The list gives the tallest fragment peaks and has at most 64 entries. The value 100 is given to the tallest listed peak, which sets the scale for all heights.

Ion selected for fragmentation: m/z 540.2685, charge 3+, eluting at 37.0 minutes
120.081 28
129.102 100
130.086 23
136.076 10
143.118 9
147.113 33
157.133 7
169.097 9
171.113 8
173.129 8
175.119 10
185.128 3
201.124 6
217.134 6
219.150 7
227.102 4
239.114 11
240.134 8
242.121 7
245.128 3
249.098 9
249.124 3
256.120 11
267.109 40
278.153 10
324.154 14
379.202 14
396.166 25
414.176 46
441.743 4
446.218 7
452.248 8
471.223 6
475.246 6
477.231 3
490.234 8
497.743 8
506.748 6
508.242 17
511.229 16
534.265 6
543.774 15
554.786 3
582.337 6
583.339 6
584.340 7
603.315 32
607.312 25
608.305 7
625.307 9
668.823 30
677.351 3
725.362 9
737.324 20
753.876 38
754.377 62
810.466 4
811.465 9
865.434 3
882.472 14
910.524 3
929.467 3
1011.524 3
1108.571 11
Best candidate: HEFPPEKFVETMK (confidence 99%)
PTMs: none
Monoisotopic mass: 1617.7861 Da
Precursor mass error: -1.5 ppm
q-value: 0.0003
Peaks accounted for:
120.081 28 imm(F)
129.102 100 y1-H2O
130.086 23 y1-NH3
136.076 10 none
143.118 9 none
147.113 33 y1
157.133 7 none
169.097 9 none
171.113 8 none
173.129 8 none
175.119 10 none
185.128 3 none
201.124 6 none
217.134 6 int. FP-CO
219.150 7 none
227.102 4 int. PE
239.114 11 a2
240.134 8 none
242.121 7 none
245.128 3 int. FP
249.098 9 b2-H2O
249.124 3 none
256.120 11 b4 2+
267.109 40 b2
278.153 10 y2
324.154 14 int. PPE
379.202 14 y3
396.166 25 b3-H2O
414.176 46 b3
441.743 4 y7 2+
446.218 7 none
452.248 8 int. PPEK
471.223 6 int. EFPP
475.246 6 none
477.231 3 int. FVET
490.234 8 y4-H2O
497.743 8 b8-H2O 2+
506.748 6 b8 2+
508.242 17 y4
511.229 16 b4
534.265 6 parent-H2O 3+
543.774 15 none
554.786 3 y9 2+
582.337 6 none
583.339 6 none
584.340 7 none
603.315 32 y10 2+
607.312 25 y5
608.305 7 none
625.307 9 none
668.823 30 none
677.351 3 none
725.362 9 none
737.324 20 b6
753.876 38 none
754.377 62 y6
810.466 4 none
811.465 9 none
865.434 3 none
882.472 14 y7
910.524 3 none
929.467 3 none
1011.524 3 y8
1108.571 11 y9

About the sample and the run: enzyme=trypsin. MS instrument: Q Exactive HF.